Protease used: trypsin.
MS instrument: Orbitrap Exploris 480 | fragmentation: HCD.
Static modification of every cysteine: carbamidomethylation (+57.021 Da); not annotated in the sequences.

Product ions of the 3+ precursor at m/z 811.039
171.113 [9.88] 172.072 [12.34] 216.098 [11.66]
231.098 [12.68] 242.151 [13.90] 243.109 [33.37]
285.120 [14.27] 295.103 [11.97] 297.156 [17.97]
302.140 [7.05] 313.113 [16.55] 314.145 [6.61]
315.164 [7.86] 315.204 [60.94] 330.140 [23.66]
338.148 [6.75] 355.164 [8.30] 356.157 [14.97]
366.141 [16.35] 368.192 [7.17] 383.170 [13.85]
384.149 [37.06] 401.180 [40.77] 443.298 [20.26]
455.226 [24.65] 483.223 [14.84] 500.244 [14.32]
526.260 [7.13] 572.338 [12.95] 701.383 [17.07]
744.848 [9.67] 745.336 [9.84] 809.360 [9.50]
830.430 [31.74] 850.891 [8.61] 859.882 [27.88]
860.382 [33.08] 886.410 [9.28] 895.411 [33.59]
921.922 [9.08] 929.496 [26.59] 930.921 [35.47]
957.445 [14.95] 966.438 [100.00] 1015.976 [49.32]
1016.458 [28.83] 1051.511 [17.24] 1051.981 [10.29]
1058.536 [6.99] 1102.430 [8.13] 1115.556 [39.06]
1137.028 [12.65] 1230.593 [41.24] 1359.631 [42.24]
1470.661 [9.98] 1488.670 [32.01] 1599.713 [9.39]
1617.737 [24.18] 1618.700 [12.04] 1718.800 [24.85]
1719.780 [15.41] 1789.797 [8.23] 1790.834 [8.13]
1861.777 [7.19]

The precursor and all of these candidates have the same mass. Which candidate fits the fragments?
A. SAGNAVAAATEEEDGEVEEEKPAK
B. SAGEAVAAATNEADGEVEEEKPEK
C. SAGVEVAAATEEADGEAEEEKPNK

Option A: SAGNAVAAATEEEDGEVEEEKPAK. The b and y ion matches total 26 for A, 5 for B and 3 for C.

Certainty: 0.99
Peak annotations: AV internal at 171.113 | GN internal at 172.072 | b3 at 216.098 | TE internal at 231.098 | AVA internal at 242.151 | AGN internal at 243.109 | b4-NH3 at 313.113 | AGNA internal at 314.145 | y3 at 315.204 | b4 at 330.140 | b5-H2O at 383.170 | b5-NH3 at 384.149 | b5 at 401.180 | y4 at 443.298 | b6-NH3 at 483.223 | b6 at 500.244 | y5 at 572.338 | y6 at 701.383 | y13²⁺ at 744.848 | y14²⁺ at 809.360 | y7 at 830.430 | y15-H2O²⁺ at 850.891 | y15²⁺ at 859.882 | y15²⁺ iso1 at 860.382 | y16-H2O²⁺ at 886.410 | y16²⁺ at 895.411 | y17-H2O²⁺ at 921.922 | y8 at 929.496 | y17²⁺ at 930.921 | y18-H2O²⁺ at 957.445 | y18²⁺ at 966.438 | y19²⁺ at 1015.976 | y20²⁺ at 1051.511 | y9 at 1058.536 | y10 at 1115.556 | y22²⁺ at 1137.028 | y11 at 1230.593 | y12 at 1359.631 | y13-H2O at 1470.661 | y13 at 1488.670 | y14-H2O at 1599.713 | y14 at 1617.737 | y16 at 1789.797